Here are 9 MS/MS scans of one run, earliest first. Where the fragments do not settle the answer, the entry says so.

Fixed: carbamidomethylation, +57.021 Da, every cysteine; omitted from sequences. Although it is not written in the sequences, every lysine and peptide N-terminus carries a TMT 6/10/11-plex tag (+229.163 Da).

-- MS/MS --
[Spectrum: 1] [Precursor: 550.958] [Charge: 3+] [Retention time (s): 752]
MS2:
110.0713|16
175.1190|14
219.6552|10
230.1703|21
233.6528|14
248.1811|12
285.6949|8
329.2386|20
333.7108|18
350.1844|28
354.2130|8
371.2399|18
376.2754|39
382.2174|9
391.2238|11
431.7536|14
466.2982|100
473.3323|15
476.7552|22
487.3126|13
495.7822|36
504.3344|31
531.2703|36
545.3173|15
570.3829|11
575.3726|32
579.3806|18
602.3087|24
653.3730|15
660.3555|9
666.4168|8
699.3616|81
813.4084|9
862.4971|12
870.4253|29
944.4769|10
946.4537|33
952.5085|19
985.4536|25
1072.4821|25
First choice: VHISN(deam)GNPACPVR
Confidence in the match: high, 99%
Also possible: none in contention
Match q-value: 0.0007; Measured neutral mass: 1649.852 Da
Assigned peaks: 110.0713 imm. H, 175.1190 y1, 230.1703 cleaved tag, 233.6528 b2^2, 329.2386 b1, 333.7108 b4^2, 350.1844 y6^2, 354.2130 y3-NH3, 371.2399 y3, 382.2174 b5-H2O^2, 391.2238 b5^2, 466.2982 b2, 476.7552 b7^2, 531.2703 y4, 579.3806 b3, 602.3087 y5, 666.4168 b4, 699.3616 y6, 813.4084 y7, 870.4253 y8, 952.5085 b7, 985.4536 y9, 1072.4821 y10

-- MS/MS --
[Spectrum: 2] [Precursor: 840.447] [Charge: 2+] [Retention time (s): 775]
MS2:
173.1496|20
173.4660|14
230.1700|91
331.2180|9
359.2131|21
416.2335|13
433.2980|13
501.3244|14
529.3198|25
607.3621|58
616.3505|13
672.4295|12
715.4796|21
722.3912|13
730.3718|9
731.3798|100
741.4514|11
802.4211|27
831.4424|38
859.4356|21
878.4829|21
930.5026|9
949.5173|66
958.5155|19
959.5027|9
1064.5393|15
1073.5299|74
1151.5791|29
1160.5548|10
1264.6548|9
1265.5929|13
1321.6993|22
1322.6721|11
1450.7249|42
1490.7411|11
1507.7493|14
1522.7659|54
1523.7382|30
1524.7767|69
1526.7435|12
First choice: no confident match
Measured neutral mass: 1678.879 Da

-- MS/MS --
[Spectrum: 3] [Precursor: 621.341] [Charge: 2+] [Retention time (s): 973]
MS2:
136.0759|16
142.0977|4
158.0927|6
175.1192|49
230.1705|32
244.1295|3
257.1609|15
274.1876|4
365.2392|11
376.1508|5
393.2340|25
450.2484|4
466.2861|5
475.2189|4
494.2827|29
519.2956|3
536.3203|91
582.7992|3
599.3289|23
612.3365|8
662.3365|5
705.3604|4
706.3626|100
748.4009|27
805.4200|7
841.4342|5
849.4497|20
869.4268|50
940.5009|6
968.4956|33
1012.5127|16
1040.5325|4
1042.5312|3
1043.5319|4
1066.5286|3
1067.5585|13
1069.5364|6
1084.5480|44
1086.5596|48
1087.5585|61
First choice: YTPDYVVR
Confidence in the match: high, 99%
Also possible: none in contention
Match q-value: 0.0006; Measured neutral mass: 1240.667 Da
Assigned peaks: 136.0759 imm. Y, 158.0927 y1-NH3, 175.1192 y1, 230.1705 cleaved tag, 257.1609 y2-NH3, 274.1876 y2, 365.2392 a1, 376.1508 internal PDY, 393.2340 b1, 466.2861 a2, 475.2189 internal PDYV, 494.2827 b2, 519.2956 y4-NH3, 536.3203 y4, 612.3365 precursor-H2O^2, 706.3626 b4, 748.4009 y6, 841.4342 a5, 849.4497 y7, 869.4268 b5, 940.5009 a6, 968.4956 b6, 1067.5585 b7

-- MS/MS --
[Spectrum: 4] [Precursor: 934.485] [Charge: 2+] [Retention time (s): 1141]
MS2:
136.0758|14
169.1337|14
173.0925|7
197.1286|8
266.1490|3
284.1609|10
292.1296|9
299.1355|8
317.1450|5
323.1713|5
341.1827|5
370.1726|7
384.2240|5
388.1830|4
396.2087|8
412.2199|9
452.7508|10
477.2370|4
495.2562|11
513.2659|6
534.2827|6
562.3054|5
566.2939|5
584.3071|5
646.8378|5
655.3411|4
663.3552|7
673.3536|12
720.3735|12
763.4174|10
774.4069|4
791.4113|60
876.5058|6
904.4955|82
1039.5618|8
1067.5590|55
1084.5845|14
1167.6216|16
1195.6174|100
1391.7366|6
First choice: GTSSTGALYQPVSGATAA
Confidence in the match: fairly high, 90%
Also possible: none in contention
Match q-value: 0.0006; Measured neutral mass: 1866.955 Da
Assigned peaks: 136.0758 imm. Y, 169.1337 internal PV-CO, 173.0925 internal AT, 197.1286 internal PV, 266.1490 internal PVS-H2O, 284.1609 internal PVS, 292.1296 internal YQ, 317.1450 internal STGA, 341.1827 internal PVSG, 412.2199 internal QPVS, 513.2659 internal PVSGAT, 562.3054 b4, 655.3411 y8-H2O, 663.3552 b5, 673.3536 y8, 720.3735 b6, 763.4174 a7, 791.4113 b7, 876.5058 a8, 904.4955 b8, 1039.5618 a9, 1067.5590 b9, 1167.6216 a10, 1195.6174 b10, 1391.7366 b12

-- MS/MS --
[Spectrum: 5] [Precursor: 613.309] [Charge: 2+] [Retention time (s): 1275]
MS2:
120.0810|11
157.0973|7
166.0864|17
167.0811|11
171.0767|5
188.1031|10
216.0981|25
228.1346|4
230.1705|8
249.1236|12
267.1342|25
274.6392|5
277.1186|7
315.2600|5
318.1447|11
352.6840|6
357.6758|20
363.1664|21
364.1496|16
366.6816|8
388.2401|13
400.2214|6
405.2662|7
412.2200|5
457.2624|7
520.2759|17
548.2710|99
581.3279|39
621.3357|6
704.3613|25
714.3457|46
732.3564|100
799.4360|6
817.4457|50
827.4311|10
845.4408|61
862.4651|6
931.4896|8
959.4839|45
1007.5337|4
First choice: GTCPSLNTF
Confidence in the match: high, 99%
Also possible: none in contention
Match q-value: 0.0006; Measured neutral mass: 1224.603 Da
Assigned peaks: 120.0810 imm. F, 166.0864 y1, 188.1031 internal NT-CO, 216.0981 internal NT, 228.1346 internal LN, 230.1705 cleaved tag, 249.1236 y2-H2O, 267.1342 y2, 363.1664 y3-H2O, 364.1496 y3-NH3, 388.2401 b2, 412.2200 internal PSLN, 520.2759 a3, 548.2710 b3, 704.3613 a5, 714.3457 b5-H2O, 732.3564 b5, 817.4457 a6, 827.4311 b6-H2O, 845.4408 b6, 931.4896 a7, 959.4839 b7

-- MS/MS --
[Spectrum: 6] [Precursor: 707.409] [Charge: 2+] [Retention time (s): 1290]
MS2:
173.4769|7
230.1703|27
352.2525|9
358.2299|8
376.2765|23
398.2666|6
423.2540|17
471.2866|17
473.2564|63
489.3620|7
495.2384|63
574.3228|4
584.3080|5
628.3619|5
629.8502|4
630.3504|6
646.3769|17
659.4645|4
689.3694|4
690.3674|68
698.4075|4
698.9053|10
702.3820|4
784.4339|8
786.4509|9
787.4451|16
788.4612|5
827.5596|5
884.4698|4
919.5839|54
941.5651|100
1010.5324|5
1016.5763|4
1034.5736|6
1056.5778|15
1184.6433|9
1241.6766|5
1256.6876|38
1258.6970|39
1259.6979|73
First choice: QDPYAVLK + a sodium ion in place of a proton (+21.982 Da) (site open)
Confidence in the match: fairly high, 90%
Also possible: none in contention
Measured neutral mass: 1412.803 Da
Assigned peaks: 230.1703 cleaved tag, 358.2299 b1, 376.2765 y1, 489.3620 y2, 495.2384 b2, 659.4645 y4, 698.4075 precursor-H2O^2, 919.5839 y6

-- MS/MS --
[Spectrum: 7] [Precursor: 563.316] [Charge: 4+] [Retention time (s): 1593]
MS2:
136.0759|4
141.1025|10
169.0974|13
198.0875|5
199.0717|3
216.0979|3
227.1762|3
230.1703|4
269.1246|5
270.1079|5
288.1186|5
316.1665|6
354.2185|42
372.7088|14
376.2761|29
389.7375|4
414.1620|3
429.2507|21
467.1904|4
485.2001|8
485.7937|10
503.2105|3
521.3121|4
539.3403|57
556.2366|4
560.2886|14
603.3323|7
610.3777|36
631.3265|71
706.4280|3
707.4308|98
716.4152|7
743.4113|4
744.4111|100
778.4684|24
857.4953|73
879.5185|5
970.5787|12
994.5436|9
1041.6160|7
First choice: DTNALLLAGSAN(deam)TAPAYK
Confidence in the match: high, 98%
Also possible: none in contention
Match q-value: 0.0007; Measured neutral mass: 2249.235 Da
Assigned peaks: 136.0759 imm. Y, 141.1025 internal AP-CO, 169.0974 internal AP, 198.0875 internal TN-H2O, 216.0979 internal TN, 227.1762 internal LL, 230.1703 cleaved tag, 270.1079 internal AN(deam)T-H2O, 288.1186 internal AN(deam)T, 354.2185 y4^2, 376.2761 y1, 389.7375 y5^2, 539.3403 y2, 560.2886 b3, 603.3323 a4, 610.3777 y3, 631.3265 b4, 707.4308 y4, 716.4152 a5, 744.4111 b5, 778.4684 y5, 857.4953 b6, 879.5185 y6, 970.5787 b7, 994.5436 y7, 1041.6160 b8

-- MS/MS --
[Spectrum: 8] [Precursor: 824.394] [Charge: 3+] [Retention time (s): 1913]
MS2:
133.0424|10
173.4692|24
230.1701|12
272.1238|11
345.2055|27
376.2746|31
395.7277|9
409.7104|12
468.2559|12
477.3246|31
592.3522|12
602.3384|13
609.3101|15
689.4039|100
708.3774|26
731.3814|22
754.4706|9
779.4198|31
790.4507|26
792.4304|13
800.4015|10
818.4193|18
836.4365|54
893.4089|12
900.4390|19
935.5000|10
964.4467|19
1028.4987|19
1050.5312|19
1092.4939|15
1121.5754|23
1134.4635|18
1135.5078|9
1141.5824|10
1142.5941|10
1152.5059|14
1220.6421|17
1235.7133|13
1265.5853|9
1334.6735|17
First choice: AATEESCSSLIQAVM(ox)DEVER via the M+1 peak
Confidence in the match: fairly high, 90%
Also possible: none in contention
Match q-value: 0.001; Measured neutral mass: 2470.160 Da (M+1 peak)
Assigned peaks: 133.0424 imm. C(cam), 230.1701 cleaved tag, 602.3384 b4, 731.3814 b5, 800.4015 b6-H2O, 818.4193 b6, 893.4089 y7, 964.4467 y8, 1092.4939 y9, 1152.5059 b9, 1265.5853 b10

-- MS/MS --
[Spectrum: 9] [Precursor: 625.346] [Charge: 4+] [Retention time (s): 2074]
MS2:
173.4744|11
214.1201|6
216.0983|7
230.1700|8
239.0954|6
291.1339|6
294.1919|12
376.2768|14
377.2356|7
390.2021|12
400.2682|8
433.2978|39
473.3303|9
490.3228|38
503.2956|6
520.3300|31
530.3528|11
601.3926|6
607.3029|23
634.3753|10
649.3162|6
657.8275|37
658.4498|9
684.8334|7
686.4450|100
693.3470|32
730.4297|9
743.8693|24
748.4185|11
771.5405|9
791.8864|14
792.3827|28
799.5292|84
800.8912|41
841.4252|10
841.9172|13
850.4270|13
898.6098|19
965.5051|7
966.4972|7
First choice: FLPVIVNTATGAVTDNNSGK and a sodium ion in place of a proton (+21.982 Da), position not fixed by the fragments
Confidence in the match: fairly high, 90%
Also possible: none in contention
Measured neutral mass: 2497.355 Da
Assigned peaks: 214.1201 internal VN, 216.0983 internal NT, 230.1700 cleaved tag, 376.2768 y1, 377.2356 b1, 433.2978 y2, 490.3228 b2, 520.3300 y3, 607.3029 y10^2, 634.3753 y4, 649.3162 y11-NH3^2, 657.8275 y11^2, 658.4498 a4, 684.8334 y12-NH3^2, 686.4450 b4, 693.3470 y12^2, 743.8693 y13^2, 748.4185 y5, 791.8864 y14-H2O^2, 792.3827 y14-NH3^2, 799.5292 b5, 800.8912 y14^2, 841.4252 y15-H2O^2, 841.9172 y15-NH3^2, 850.4270 y15^2

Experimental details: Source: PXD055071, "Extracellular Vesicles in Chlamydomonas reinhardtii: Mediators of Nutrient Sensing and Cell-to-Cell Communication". Taxon: Chlamydomonas reinhardtii. Enzyme used for proteolysis: trypsin. Run on Orbitrap Fusion, fragmented with HCD.